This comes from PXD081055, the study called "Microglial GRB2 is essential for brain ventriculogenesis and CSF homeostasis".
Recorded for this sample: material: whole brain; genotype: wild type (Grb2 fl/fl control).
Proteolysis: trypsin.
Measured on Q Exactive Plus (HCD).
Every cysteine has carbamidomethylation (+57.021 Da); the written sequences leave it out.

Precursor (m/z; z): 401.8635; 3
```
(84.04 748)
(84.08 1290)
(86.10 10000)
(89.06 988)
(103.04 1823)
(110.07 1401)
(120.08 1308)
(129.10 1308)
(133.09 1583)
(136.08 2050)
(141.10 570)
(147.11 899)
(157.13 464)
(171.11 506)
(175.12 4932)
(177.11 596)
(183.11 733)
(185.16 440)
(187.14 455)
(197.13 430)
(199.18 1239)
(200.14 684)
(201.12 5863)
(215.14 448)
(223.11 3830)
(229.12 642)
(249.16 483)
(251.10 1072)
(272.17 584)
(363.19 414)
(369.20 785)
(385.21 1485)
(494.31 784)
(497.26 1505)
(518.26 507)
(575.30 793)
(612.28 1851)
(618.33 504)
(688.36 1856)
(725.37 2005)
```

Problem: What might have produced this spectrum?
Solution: DLSYLDQGHR (confidence 99%)

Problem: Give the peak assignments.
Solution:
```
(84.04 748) immonium Q-NH3
(84.08 1290) ?
(86.10 10000) immonium L/I
(89.06 988) ?
(103.04 1823) ?
(110.07 1401) immonium H
(120.08 1308) ?
(129.10 1308) ?
(133.09 1583) ?
(136.08 2050) immonium Y
(141.10 570) ?
(147.11 899) ?
(157.13 464) ?
(171.11 506) ?
(175.12 4932) y1
(177.11 596) ?
(183.11 733) ?
(185.16 440) ?
(187.14 455) ?
(197.13 430) ?
(199.18 1239) ?
(200.14 684) ?
(201.12 5863) a2
(215.14 448) ?
(223.11 3830) int. SY-CO
(229.12 642) b2
(249.16 483) ?
(251.10 1072) int. SY
(272.17 584) ?
(363.19 414) y6^2
(369.20 785) y3
(385.21 1485) ?
(494.31 784) ?
(497.26 1505) y4
(518.26 507) ?
(575.30 793) ?
(612.28 1851) y5
(618.33 504) ?
(688.36 1856) ?
(725.37 2005) y6
```

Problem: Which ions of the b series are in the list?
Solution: b2.

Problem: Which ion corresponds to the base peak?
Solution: That's immonium L/I at m/z 86.10, in other words the immonium ion of leucine or isoleucine.

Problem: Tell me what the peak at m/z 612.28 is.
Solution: What appears at m/z 612.28 is y5, namely the last 5 residues (DQGHR), charge 1+.